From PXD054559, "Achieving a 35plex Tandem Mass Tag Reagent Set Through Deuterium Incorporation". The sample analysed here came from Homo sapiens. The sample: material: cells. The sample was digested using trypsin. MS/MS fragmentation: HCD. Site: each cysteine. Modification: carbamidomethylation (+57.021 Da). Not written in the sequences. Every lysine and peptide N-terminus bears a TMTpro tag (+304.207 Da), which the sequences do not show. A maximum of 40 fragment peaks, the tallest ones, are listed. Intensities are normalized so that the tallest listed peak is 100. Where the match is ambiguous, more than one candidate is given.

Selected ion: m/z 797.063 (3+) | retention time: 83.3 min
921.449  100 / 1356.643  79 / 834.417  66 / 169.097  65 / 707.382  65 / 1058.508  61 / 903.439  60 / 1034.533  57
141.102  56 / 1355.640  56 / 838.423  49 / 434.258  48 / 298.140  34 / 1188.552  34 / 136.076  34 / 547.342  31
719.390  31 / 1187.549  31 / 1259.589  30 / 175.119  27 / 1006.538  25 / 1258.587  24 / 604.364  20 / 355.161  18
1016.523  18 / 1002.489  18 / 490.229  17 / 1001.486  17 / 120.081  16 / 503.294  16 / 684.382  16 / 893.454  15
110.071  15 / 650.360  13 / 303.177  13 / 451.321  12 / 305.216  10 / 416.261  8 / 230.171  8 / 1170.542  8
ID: ELGDDSLPAEGYMGFSLGAR 0.99
Explained intensity: 94%
Cleavages seen: 18 of 19
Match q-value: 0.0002
Protein: Ankyrin-3 (ANK3, Q12955)
Position in protein: 891-910
Taxon: Homo sapiens
Measured neutral mass: 2388.167 Da
Fragment ions: 120.081 imm. F, 136.076 imm. Y, 141.102 int. PA-28, 169.097 int. PA, 175.119 y1, 298.140 int. PAE, 303.177 y3, 305.216 intact tag, 355.161 int. PAEG, 416.261 y4, 434.258 b1, 503.294 y5, 547.342 b2, 604.364 b3, 650.360 y6, 707.382 y7, 719.390 b4, 834.417 b5, 838.423 y8, 893.454 a6, 903.439 b6-18, 921.449 b6, 1001.486 y9, 1002.489 y9 iso1, 1006.538 a7, 1016.523 b7-18, 1034.533 b7, 1058.508 y10, 1187.549 y11, 1188.552 y11 iso1, 1258.587 y12, 1259.589 y12 iso1, 1355.640 y13, 1356.643 y13 iso1